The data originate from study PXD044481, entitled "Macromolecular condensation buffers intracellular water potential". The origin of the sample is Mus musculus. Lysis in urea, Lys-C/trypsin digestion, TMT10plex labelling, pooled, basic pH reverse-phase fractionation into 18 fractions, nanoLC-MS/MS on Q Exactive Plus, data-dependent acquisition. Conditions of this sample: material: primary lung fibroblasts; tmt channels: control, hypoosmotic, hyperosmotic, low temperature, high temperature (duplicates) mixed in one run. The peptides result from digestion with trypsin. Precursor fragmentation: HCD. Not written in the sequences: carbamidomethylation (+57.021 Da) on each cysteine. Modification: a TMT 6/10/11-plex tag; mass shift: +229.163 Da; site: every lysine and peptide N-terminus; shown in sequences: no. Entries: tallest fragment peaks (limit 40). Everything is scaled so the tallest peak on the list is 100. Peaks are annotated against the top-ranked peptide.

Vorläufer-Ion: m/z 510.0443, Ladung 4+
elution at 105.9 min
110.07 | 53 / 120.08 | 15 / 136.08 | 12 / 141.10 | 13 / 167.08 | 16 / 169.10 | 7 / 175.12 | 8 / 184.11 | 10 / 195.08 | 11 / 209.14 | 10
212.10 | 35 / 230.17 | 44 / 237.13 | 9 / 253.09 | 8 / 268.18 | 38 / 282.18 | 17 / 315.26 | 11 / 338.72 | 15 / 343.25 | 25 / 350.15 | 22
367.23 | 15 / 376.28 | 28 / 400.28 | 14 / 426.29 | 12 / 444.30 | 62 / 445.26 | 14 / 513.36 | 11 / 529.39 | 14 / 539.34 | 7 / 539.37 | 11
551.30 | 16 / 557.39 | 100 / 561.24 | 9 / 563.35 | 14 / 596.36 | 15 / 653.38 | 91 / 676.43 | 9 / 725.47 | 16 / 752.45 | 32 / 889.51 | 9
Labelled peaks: y1 +K = 376.28 | y2 +Y = 539.34 | y3 +G = 596.36 | y4 +G = 653.38 | y5 +V = 752.45 | y6 +H = 889.51 | y6 2+ = 445.26 | y8 2+ +PD = 551.30 | b1 +I = 343.25 | b2 +T = 444.30 | b3 +L = 557.39 | b5 +PA = 725.47 | b2-H2O = 426.29 | b3-H2O = 539.37 | a1 = 315.26 | a3 = 529.39 | internal PA-CO = 141.10 | internal PA = 169.10 | internal PN-CO = 184.11 | internal HV-CO = 209.14 | internal PN = 212.10 | internal HV = 237.13 | internal DH = 253.09 | internal LPA = 282.18 | internal PDH = 350.15 | internal PNPDH = 561.24 | imm(H) = 110.07 | imm(Y) = 136.08 | whole tag = 230.17
Likeliest peptide: ITLPAPNPDHVGGYK
ID confidence: very strong, 99%
Chemical formula: C88[13C]8H151N21[15N]2O25
Precursor mass error: +1.0 ppm
Intensity explained: 81%
Bonds covered: 11 of 14
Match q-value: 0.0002
Protein match: Electrogenic aspartate/glutamate antiporter SLC25A13, mitochondrial (Slc25a13, Q9QXX4)